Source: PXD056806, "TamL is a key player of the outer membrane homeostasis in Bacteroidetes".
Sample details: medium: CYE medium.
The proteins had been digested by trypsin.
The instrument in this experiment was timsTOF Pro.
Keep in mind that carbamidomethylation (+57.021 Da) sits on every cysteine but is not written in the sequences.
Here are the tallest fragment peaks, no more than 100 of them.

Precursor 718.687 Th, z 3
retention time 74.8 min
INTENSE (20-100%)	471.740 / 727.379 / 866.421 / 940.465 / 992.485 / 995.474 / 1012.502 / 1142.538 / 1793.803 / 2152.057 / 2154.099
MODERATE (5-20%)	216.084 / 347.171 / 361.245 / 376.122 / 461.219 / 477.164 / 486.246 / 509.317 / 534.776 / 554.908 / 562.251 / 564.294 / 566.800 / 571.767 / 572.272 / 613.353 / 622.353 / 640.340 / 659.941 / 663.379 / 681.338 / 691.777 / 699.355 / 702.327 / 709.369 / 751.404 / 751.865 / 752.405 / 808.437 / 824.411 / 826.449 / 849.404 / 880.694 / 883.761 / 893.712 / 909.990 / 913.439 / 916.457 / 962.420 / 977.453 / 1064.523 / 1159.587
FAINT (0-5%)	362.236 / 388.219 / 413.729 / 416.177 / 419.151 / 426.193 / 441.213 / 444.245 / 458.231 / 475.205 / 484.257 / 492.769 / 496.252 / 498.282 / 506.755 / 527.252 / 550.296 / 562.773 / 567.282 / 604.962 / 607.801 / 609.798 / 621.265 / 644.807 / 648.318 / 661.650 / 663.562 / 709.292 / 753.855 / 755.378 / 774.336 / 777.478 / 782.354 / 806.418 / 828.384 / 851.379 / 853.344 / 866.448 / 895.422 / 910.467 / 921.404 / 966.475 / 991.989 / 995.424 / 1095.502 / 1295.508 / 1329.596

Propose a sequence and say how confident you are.
LEHFLSVDAFEDENFITK (very strong)

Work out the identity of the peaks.
y3 +ITK at 361.245, y5 +NF at 622.353, y6 +E at 751.404, y7 +D at 866.421, y8 +E at 995.474, y9 +F at 1142.538, y9^2 at 571.767, b4 at 527.252, b5 +L at 640.340, b6 +S at 727.379, b7 +V at 826.449, b7^2 at 413.729, b9 +DA at 1012.502, b9^2 at 506.755, b10 +F at 1159.587, b11^2 +E at 644.807, b12^2 +D at 702.327, b15 +ENF at 1793.803, y7-NH3 at 849.404, y8-H2O at 977.453, y9-H2O^2 at 562.773, b6-H2O at 709.369, b7-H2O at 808.437, y9^2 13C at 572.272

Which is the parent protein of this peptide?
Nucleoid-associated protein (SAMN05444388_102499, A0A1M5JEX9), residues 194 to 211; the same sequence is also encoded elsewhere (other genes: 1).